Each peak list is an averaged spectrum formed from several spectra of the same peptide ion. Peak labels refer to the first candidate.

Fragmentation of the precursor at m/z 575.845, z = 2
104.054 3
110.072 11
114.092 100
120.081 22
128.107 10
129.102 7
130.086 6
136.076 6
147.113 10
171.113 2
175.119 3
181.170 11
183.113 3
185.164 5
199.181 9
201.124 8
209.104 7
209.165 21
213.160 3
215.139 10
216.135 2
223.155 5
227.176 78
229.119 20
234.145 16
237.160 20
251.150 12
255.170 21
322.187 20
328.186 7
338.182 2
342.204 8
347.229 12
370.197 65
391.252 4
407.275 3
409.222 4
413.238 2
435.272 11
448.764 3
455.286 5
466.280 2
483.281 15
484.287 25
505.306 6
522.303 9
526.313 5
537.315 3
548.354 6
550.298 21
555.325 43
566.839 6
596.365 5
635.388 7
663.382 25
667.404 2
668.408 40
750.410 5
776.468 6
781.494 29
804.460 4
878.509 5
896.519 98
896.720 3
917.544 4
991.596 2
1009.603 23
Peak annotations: y_1 147.113, y_2 234.145, y_3 347.229, y_4 484.287, y_5 555.325, y_6 668.408, y_7 781.494, y_7++ 391.252, y_8 896.519, y_8++ 448.764, y_9 1009.603, y_9++ 505.306, b_2 255.170, b_3 370.197, b_4 483.281, b_5 596.365, b_6 667.404, b_7 804.460, b_8 917.544, y_1-H2O 129.102, y_1-NH3 130.086, y_2-H2O 216.135, y_4-H2O 466.280, y_5-H2O 537.315, y_8-H2O 878.509, y_9-H2O 991.596, b_2-H2O 237.160, a_1 114.092, a_2 227.176, a_3 342.204, a_4 455.286, a_7 776.468, parent-H2O++ 566.839, internal IS-H2O 183.113, internal IS 201.124, internal AH 209.104, internal HI-CO 223.155, internal LD 229.119, internal HI 251.150, internal IAH 322.187, internal HIS 338.182, internal AHIS 409.222, internal DLIA 413.238, internal LIAH 435.272, imm H 110.072
Proposed sequence: (ac)-VLDLIAHISK
Estimated confidence: very strong, 99%
Modified residues: acetylation on the N-terminus | Calculated monoisotopic mass: 1149.6758 Da | Matched intensity: 80% | Protein: Glyceraldehyde-3-phosphate dehydrogenase A (gapA, P0A9B2) | Protein positions: 322-331 | Organism: Escherichia coli

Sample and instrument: Sampled organism(s): Escherichia coli. Precursors were fragmented using HCD.